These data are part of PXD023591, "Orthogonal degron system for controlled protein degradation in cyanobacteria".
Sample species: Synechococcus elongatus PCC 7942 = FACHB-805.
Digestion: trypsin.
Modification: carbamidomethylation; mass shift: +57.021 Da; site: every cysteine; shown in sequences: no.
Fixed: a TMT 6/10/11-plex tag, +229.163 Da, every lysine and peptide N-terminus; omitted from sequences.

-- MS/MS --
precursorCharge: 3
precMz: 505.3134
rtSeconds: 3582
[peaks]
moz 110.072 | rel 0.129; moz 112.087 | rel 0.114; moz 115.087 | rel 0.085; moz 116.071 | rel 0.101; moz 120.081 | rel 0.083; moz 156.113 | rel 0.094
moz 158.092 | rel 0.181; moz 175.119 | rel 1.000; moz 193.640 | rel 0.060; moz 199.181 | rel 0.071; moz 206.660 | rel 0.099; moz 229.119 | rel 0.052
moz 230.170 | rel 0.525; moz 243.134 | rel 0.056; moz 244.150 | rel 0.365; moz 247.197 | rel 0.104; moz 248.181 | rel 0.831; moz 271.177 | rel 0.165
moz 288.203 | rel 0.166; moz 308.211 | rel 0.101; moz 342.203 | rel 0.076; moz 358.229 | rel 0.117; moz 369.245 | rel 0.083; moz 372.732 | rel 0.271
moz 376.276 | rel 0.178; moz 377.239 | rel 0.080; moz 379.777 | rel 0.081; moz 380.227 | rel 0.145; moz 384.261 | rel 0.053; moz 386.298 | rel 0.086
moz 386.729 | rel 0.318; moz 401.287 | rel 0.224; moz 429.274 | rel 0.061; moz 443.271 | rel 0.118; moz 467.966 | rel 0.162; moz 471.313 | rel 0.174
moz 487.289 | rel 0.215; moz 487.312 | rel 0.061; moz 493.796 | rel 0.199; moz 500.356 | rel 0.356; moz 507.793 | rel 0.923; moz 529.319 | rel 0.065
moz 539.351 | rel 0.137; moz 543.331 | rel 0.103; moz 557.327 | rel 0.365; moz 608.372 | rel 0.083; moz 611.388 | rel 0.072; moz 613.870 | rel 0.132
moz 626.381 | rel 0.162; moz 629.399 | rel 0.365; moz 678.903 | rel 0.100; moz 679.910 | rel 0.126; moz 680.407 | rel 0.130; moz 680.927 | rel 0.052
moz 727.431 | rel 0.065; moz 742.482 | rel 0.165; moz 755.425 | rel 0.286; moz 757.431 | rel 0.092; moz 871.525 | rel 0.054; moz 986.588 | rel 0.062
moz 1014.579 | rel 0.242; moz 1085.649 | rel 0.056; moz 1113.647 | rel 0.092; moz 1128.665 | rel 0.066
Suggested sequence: RIGSELEVLLR
Estimated confidence: 0.99
Mods: only the fixed ones; Chemical formula: C64[13C]4H121N18[15N]O19; Matched intensity: 58%; Bonds covered: 8 of 10; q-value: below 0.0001; Source protein: NAD(P)H-quinone oxidoreductase subunit M (ndhM, Q31LQ7); Location: 72-82; Organism: Synechococcus elongatus; Observed mass: 1512.918 Da; Order not fixed by the main ion series: I2-S4
Peak annotations:
175.119 → y1
288.203 → y2
401.287 → y3
500.356 → y4
629.399 → y5
742.482 → y6
871.525 → y7
1128.665 → y10
193.640 → b1 2+
386.729 → b5 2+
443.271 → b6 2+
1014.579 → b7
507.793 → b7 2+
1113.647 → b8
557.327 → b8 2+
613.870 → b9 2+
158.092 → y1-NH3
271.177 → y2-NH3
384.261 → y3-NH3
611.388 → y5-H2O
539.351 → b3-NH3
626.381 → b4-NH3
755.425 → b5-NH3
986.588 → a7
1085.649 → a8
229.119 → EV internal
243.134 → EL internal
342.203 → LEV internal
112.087 → imm. R-NH3
230.170 → tag ion